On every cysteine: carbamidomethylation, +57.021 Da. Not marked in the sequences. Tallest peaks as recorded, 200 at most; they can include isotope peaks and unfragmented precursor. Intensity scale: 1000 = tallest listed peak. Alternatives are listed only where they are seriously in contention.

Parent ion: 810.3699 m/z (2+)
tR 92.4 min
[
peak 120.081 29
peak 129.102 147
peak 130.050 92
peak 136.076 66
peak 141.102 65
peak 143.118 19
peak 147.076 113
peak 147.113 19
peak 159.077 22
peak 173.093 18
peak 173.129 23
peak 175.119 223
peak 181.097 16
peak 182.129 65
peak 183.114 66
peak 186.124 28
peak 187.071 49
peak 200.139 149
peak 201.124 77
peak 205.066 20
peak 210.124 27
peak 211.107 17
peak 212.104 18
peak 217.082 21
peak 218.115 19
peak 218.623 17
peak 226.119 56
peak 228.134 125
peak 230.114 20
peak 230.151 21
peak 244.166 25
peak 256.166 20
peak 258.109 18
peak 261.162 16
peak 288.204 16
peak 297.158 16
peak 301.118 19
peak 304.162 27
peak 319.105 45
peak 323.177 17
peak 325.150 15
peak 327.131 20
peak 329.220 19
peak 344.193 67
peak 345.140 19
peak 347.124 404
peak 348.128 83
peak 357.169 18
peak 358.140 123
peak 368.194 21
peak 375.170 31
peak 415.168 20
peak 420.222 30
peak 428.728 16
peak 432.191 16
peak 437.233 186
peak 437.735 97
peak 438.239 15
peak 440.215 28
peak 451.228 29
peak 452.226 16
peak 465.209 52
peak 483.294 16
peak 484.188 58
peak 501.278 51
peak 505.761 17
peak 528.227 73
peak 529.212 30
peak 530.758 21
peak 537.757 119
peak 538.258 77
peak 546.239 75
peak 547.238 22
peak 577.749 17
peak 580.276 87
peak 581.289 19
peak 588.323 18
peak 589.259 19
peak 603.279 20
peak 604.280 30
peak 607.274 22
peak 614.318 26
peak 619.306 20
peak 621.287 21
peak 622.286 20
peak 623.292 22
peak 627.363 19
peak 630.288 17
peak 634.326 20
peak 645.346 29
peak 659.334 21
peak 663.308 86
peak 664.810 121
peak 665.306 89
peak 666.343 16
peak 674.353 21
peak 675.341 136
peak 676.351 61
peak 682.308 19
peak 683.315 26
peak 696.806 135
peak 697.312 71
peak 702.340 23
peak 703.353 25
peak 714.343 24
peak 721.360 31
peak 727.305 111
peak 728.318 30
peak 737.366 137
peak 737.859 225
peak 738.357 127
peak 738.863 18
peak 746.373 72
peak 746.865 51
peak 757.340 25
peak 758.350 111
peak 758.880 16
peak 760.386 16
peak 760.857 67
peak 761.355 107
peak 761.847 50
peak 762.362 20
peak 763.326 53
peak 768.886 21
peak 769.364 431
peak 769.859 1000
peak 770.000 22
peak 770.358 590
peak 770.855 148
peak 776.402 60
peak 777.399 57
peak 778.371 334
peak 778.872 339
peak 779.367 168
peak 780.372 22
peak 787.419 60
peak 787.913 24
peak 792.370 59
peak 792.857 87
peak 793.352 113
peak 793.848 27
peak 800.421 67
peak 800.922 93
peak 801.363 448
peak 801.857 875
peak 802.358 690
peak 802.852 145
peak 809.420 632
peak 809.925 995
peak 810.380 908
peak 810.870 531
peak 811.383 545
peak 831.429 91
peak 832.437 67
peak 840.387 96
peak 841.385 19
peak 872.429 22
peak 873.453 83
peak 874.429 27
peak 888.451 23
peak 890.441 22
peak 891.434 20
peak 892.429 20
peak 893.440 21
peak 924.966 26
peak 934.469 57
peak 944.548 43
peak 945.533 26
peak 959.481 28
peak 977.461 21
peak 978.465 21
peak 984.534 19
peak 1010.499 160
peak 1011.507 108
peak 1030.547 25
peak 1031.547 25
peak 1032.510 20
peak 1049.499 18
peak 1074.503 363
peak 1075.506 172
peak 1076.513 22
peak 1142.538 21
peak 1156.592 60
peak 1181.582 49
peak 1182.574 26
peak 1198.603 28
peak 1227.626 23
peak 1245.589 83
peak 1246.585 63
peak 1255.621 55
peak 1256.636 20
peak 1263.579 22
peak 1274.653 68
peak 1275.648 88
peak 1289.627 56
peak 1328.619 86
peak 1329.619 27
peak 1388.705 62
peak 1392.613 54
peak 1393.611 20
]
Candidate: QVM[Oxidation]GNPHLM[Oxidation]EFER [confident]
Modifications: oxidation on M3 and oxidation on M9
Elemental formula: C68H106N20O22S2
Error: +1.3 ppm
Backbone bonds with an ion: 11 of 12
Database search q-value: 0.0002
Measured neutral mass: 1618.725 Da
Order taken from the database: Q1-V2
Peak identities:
175.119 → y1
304.162 → y2
451.228 → y3
580.276 → y4
727.305 → y5
840.387 → y6
977.461 → y7
1074.503 → y8
537.757 → y8(2+)
1245.589 → y10
623.292 → y10(2+)
1392.613 → y11
696.806 → y11(2+)
228.134 → b2
375.170 → b3
432.191 → b4
546.239 → b5
893.440 → b8
663.308 → y5-CH4SO
505.761 → y8-CH4SO(2+)
664.810 → y11-CH4SO(2+)
210.124 → b2-H2O
211.107 → b2-NH3
358.140 → b3-NH3
368.194 → b4-CH4SO
415.168 → b4-NH3
528.227 → b5-H2O
529.212 → b5-NH3
763.326 → b7-NH3
200.139 → a2
778.371 → p-CH4SO(2+)
801.363 → p-H2O(2+)
801.857 → p-NH3(2+)
319.105 → internal M[Oxidation]GN
120.081 → imm. F
538.258 → y8(2+) iso1
547.238 → b5 iso1
665.306 → y11-CH4SO(2+) iso1
697.312 → y11(2+) iso1
778.872 → p-CH4SO(2+) iso1
779.367 → p-CH4SO(2+) iso2
802.358 → p-NH3(2+) iso1
841.385 → y6 iso1
978.465 → y7 iso1
1075.506 → y8 iso1
1076.513 → y8 iso2
1246.585 → y10 iso1
1393.611 → y11 iso1

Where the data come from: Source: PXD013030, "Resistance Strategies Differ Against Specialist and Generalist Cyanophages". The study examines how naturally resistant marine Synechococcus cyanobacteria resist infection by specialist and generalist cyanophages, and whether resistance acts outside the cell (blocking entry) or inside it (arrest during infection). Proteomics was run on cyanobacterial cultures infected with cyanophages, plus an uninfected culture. Conditions of this sample: organism: Synechococcus; treatment: uninfected. Enzymatic digestion was performed using trypsin. The mass spectrometer used was Q Exactive, with HCD as the fragmentation method.